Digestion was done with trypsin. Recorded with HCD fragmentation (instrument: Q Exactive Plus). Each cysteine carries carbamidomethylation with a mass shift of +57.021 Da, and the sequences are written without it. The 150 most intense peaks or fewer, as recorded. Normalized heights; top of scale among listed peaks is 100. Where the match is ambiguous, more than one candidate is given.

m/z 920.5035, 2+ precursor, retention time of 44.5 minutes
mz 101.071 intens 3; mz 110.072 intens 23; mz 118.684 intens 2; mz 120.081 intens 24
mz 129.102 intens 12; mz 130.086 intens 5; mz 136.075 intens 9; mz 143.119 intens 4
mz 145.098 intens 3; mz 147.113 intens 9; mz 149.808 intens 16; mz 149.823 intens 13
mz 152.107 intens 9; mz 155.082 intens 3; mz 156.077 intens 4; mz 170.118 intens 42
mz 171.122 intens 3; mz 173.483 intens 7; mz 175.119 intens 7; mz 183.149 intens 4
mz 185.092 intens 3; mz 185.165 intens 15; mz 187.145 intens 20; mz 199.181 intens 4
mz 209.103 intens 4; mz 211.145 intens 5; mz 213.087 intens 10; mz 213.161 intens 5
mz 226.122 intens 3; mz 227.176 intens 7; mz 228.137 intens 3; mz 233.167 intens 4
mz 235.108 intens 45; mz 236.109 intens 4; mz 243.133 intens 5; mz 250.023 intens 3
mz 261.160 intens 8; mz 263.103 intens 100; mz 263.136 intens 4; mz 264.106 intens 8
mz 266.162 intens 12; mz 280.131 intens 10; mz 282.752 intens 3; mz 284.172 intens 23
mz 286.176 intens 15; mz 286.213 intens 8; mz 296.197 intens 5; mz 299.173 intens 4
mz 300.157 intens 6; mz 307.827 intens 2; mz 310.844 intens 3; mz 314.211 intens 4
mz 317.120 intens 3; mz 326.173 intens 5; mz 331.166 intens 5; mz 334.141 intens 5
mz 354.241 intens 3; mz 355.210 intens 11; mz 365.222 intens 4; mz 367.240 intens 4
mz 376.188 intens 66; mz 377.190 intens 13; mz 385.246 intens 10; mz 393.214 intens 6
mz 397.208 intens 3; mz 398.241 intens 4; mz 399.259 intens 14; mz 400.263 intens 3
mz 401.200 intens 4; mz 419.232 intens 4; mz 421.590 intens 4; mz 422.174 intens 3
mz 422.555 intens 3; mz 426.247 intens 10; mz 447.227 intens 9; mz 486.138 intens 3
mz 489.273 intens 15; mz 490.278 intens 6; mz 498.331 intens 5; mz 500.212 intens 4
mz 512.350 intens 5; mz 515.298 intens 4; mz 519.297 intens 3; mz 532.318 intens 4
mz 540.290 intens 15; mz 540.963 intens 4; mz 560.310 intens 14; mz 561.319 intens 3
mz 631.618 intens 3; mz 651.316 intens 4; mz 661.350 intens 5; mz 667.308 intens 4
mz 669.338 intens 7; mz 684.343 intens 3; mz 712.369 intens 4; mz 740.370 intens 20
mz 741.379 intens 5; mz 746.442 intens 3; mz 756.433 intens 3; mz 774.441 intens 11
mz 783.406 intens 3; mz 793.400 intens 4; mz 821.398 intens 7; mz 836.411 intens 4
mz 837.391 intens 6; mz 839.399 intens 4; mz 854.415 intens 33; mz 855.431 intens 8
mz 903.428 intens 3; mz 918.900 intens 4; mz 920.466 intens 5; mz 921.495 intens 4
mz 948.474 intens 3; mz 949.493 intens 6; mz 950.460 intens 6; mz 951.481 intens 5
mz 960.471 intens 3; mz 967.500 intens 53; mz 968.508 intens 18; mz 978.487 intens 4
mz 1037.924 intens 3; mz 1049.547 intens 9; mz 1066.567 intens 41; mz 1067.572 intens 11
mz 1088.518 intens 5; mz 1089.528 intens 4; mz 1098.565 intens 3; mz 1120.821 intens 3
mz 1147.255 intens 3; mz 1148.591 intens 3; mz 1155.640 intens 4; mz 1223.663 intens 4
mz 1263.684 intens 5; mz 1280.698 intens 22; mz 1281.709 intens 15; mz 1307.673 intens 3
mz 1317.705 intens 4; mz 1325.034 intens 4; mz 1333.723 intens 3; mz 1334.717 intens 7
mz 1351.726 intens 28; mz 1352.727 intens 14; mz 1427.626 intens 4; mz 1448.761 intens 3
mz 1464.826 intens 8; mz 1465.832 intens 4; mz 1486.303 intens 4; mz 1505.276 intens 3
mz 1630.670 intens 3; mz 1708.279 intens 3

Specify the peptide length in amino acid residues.
Its length is 16 residues.

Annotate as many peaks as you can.
147.113 = y1+ | 284.172 = y2+ | 355.210 = y3+ | 426.247 = y4+ | 540.290 = y5+ | 669.338 = y6+ | 740.370 = y7+ | 854.415 = y8+ | 967.500 = y9+ | 1066.567 = y10+ | 1280.698 = y11+ | 1351.726 = y12+ | 1464.826 = y13+ | 263.103 = b2+ | 376.188 = b3+ | 489.273 = b4+ | 560.310 = b5+ | 774.441 = b6+ | 129.102 = y1-H2O+ | 130.086 = y1-NH3+ | 266.162 = y2-H2O+ | 651.316 = y6-H2O+ | 836.411 = y8-H2O+ | 837.391 = y8-NH3+ | 949.493 = y9-H2O+ | 1049.547 = y10-NH3+ | 1333.723 = y12-H2O+ | 1334.717 = y12-NH3+ | 756.433 = b6-H2O+ | 235.108 = a2+ | 532.318 = a5+ | 746.442 = a6+ | 185.165 = internal VI-CO | 199.181 = internal LL-CO | 209.103 = internal AH | 213.161 = internal VI | 227.176 = internal LL | 233.167 = internal FL-CO | 261.160 = internal FL | 286.176 = internal AK(hib) | 286.213 = internal K(hib)V-CO | 299.173 = internal INA | 314.211 = internal K(hib)V | 385.246 = internal AK(hib)V | 398.241 = internal VINA | 399.259 = internal LAK(hib) | 498.331 = internal LAK(hib)V | 110.072 = immonium H | 120.081 = immonium F | 264.106 = b2+ iso1 | 377.190 = b3+ iso1 | 400.263 = internal LAK(hib) iso1 | 490.278 = b4+ iso1 | 741.379 = y7+ iso1 | 968.508 = y9+ iso1 | 1067.572 = y10+ iso1 | 1281.709 = y11+ iso1 | 1352.727 = y12+ iso1 | 1465.832 = y13+ iso1

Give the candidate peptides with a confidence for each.
* DFLLAK(hib)VINAENAAHK [90%]